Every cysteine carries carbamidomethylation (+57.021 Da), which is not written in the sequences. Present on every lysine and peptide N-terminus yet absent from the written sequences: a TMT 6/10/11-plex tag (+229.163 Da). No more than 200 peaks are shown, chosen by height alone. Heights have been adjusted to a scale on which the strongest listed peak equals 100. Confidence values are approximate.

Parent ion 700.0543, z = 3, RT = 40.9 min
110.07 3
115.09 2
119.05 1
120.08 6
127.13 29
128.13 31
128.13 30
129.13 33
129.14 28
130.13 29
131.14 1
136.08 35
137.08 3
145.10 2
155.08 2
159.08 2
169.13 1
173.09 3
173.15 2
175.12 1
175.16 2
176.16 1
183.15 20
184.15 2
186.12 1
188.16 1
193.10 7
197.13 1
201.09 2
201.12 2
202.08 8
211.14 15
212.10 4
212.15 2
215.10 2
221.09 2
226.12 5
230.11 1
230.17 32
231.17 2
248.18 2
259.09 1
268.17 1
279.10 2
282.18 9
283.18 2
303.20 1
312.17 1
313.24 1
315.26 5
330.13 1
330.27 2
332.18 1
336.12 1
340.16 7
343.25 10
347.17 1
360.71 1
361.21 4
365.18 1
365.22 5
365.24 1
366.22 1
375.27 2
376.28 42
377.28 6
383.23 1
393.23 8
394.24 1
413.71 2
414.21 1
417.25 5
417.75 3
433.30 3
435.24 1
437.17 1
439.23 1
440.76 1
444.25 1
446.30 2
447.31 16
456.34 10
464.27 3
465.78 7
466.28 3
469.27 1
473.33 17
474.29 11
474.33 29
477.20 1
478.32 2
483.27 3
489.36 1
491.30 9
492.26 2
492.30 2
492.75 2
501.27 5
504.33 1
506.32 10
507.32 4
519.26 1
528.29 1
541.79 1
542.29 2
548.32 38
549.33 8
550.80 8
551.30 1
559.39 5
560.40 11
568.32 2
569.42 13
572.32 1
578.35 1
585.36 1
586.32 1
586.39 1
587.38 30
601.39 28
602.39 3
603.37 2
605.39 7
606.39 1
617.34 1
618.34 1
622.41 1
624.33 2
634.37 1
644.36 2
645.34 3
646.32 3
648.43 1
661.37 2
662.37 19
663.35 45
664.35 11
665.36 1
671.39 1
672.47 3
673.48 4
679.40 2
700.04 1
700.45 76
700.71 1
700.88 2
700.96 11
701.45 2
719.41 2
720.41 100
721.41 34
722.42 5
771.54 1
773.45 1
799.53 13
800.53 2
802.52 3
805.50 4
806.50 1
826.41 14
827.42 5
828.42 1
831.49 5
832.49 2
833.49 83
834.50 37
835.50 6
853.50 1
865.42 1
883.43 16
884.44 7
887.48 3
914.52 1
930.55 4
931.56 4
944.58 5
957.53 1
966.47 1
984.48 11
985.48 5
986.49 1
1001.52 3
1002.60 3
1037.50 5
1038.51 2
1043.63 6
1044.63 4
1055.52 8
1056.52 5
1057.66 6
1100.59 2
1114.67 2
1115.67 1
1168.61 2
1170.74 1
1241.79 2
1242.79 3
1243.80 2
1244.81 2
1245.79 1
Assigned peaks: 376.28 [y1 +K]; 491.30 [y2 +D]; 548.32 [y3 +G]; 663.35 [y4 +N(deam)]; 332.18 [y4++]; 826.41 [y5 +Y]; 413.71 [y5++]; 883.43 [y6 +G]; 984.48 [y7 +T]; 1055.52 [y8 +A]; 1168.61 [y9 +I]; 393.23 [b1 +Y]; 506.32 [b2 +I]; 605.39 [b3 +V]; 720.41 [b4 +D]; 833.49 [b5 +I]; 930.55 [b6 +P]; 1043.63 [b7 +I]; 1114.67 [b8 +A]; 645.34 [y4-H2O]; 646.32 [y4-NH3]; 865.42 [y6-H2O]; 966.47 [y7-H2O]; 1037.50 [y8-H2O]; 519.26 [y8-H2O++]; 624.33 [y10-H2O++]; 587.38 [b3-H2O]; 365.24 [a1]; 478.32 [a2]; 805.50 [a5]; 145.10 [AT-CO internal]; 155.08 [AT-H2O internal]; 159.08 [TG internal]; 173.09 [AT internal]; 183.15 [IP-CO internal]; 193.10 [GY-CO internal]; 211.14 [IP internal]; 212.10 [ATG-H2O internal]; 215.10 [VD internal]; 221.09 [GY internal]; 230.11 [ATG internal]; 279.10 [YN(deam) internal]; 282.18 [PIA internal]; 336.12 [GYN(deam) internal]; 383.23 [PIAT internal]; 437.17 [TGYN(deam) internal]; 136.08 [Y immonium]; 230.17 [intact tag]; 127.13 [tag reporter]; 128.13 [tag reporter]; 128.13 [tag reporter]; 129.13 [tag reporter]; 129.14 [tag reporter]; 130.13 [tag reporter]; 131.14 [tag reporter]; 137.08 [Y immonium M+1]; 184.15 [IP-CO internal M+1]; 212.15 [IP internal M+1]; 231.17 [intact tag M+1]; 283.18 [PIA internal M+1]; 377.28 [y1 M+1]; 394.24 [b1 M+1]; 414.21 [y5++ M+1]; 492.30 [y2 M+1]; 507.32 [b2 M+1]; 549.33 [y3 M+1]; 606.39 [b3 M+1]; 664.35 [y4 M+1]; 665.36 [y4 M+2]; 721.41 [b4 M+1]; 722.42 [b4 M+2]; 806.50 [a5 M+1]; 827.42 [y5 M+1]; 828.42 [y5 M+2]; 834.50 [b5 M+1]; 835.50 [b5 M+2]; 884.44 [y6 M+1]; 931.56 [b6 M+1]; 985.48 [y7 M+1]; 986.49 [y7 M+2]; 1038.51 [y8-H2O M+1]; 1044.63 [b7 M+1]; 1056.52 [y8 M+1]; 1115.67 [b8 M+1]
Candidate: YIVDIPIATGYN(deam)GDK (99%)
Formula: C91[13C]8H154N18[15N]2O29
Mass error: +0.5 ppm
Matched intensity: 66%
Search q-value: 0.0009
Precursor neutral mass: 2097.141 Da
Order taken from the database: none

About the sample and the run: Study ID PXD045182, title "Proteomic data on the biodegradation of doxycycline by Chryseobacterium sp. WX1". Sample origin: Chryseobacterium sp. P567. Conditions of this sample: strain: WX1; material: cells; time: 24 h; medium: doxycycline degradation medium. The peptides come from proteins digested with trypsin. MS2 spectra: HCD, acquired on Orbitrap Exploris 480.